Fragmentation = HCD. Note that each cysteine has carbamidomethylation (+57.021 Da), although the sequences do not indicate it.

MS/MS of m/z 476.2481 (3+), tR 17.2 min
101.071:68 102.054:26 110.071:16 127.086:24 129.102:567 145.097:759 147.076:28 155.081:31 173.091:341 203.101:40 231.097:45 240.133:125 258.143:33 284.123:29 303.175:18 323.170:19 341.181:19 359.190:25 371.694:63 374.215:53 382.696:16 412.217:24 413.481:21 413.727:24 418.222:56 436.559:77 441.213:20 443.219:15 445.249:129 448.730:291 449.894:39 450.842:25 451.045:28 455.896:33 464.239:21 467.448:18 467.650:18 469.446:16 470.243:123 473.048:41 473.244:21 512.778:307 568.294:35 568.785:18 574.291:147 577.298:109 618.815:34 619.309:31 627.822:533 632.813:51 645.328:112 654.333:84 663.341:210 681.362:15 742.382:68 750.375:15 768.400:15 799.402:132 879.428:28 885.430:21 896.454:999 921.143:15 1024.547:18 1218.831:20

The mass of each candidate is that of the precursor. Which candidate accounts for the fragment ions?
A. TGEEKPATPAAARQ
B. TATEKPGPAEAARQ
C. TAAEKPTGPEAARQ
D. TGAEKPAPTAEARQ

Candidate B: TATEKPGPAEAARQ. The b and y ions that match come to 5 for A, 18 for B, 8 for C and 5 for D.

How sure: 99%
Ion assignments:
immonium Q 101.07
immonium E 102.05
a2+ 145.10
y1+ 147.08
b2-H2O+ 155.08
b2+ 173.09
internal TE-CO 203.10
internal TE 231.10
internal EK-H2O 240.13
internal EK 258.14
y2+ 303.18
y6++ 323.17
internal TEK-H2O 341.18
internal TEK 359.19
y7++ 371.69
y3+ 374.22
b8-H2O++ 382.70
internal EKPG 412.22
y4+ 445.25
y9++ 448.73
precursor-H2O+++ 470.24
y10++ 512.78
y11-H2O++ 568.29
y11-NH3++ 568.79
y5+ 574.29
y11++ 577.30
y12-H2O++ 618.82
y12-NH3++ 619.31
y12++ 627.82
y6+ 645.33
y13-H2O++ 654.33
y13++ 663.34
y7+ 742.38
y8+ 799.40
y9-NH3+ 879.43
y9+ 896.45
y10+ 1024.55